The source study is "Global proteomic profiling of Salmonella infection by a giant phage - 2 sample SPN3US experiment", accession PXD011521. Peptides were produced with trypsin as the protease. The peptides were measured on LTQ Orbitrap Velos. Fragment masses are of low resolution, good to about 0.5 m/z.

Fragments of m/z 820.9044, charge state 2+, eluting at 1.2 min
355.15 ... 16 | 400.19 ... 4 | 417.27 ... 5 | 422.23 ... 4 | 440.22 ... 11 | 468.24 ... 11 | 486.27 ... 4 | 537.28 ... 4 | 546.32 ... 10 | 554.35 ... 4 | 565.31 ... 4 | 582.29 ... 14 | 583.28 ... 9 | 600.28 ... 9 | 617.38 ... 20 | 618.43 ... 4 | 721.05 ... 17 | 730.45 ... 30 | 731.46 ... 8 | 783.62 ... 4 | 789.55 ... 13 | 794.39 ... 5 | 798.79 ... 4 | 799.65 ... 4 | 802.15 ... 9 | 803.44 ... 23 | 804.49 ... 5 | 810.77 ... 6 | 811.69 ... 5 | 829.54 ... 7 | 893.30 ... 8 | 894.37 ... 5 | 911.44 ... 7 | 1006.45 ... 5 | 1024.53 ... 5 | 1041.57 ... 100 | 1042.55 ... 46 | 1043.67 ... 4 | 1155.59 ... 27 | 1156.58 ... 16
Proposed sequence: EAN(+0.98)GLNPDVLAEIER
Confidence in the match: fairly confident
Next best: none found
PTMs: deamidation on N3
Molecular formula: C69H113N19O27
Calculated mass: 1639.8053 Da
Precursor mass error: -6.8 ppm
Share of listed intensity explained: 73%
Bonds covered: 8 of 14
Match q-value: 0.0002
Peak annotations: 355.15 -> b4-H2O | 400.19 -> y3-NH3 | 417.27 -> y3 | 468.24 -> b5-H2O | 486.27 -> b5 | 546.32 -> y4 | 582.29 -> b6-H2O | 600.28 -> b6 | 617.38 -> y5 | 618.43 -> y5 M+1 | 721.05 -> y13++ | 730.45 -> y6 | 731.46 -> y6 M+1 | 794.39 -> b8-H2O | 829.54 -> y7 | 911.44 -> b9 | 1006.45 -> b10-H2O | 1041.57 -> y9 | 1042.55 -> y9 M+1 | 1155.59 -> y10 | 1156.58 -> y10 M+1